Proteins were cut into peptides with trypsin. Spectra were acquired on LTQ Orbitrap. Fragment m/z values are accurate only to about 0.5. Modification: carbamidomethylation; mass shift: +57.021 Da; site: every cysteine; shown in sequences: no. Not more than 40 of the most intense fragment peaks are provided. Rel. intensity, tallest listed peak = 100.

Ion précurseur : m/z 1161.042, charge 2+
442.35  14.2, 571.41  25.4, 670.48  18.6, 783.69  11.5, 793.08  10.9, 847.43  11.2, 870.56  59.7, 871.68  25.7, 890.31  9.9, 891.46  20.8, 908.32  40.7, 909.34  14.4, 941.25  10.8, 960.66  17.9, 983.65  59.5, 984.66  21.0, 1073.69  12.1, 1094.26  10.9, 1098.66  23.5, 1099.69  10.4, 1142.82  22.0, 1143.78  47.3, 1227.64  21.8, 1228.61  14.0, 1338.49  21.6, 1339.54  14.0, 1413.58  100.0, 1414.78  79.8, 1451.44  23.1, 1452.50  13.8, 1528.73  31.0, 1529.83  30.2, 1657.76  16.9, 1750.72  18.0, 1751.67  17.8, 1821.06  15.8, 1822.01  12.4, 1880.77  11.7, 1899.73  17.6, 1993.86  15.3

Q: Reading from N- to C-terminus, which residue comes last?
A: Residue: arginine (R).

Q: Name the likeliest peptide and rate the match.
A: NKEEYEDGEEDISLVEIGPR, probability 99%

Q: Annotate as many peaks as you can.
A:
442.35 y4
571.41 y5
670.48 y6
783.69 y7
793.08 b6
870.56 y8
871.68 y8 isotope
890.31 b7-H2O
891.46 b7-NH3
908.32 b7
909.34 b7 isotope
983.65 y9
984.66 y9 isotope
1094.26 b9
1098.66 y10
1099.69 y10 isotope
1227.64 y11
1228.61 y11 isotope
1338.49 b11
1339.54 b11 isotope
1413.58 y13
1414.78 y13 isotope
1451.44 b12
1452.50 b12 isotope
1528.73 y14
1529.83 y14 isotope
1657.76 y15
1750.72 b15
1751.67 b15 isotope
1821.06 y16
1822.01 y16 isotope

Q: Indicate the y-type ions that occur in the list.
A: y4, y5, y6, y7, y8, y9, y10, y11, y13, y14, y15 and y16.

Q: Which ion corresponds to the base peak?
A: mz=1413.58; ion=y13; description=the last 13 residues (GEEDISLVEIGPR), charge 1+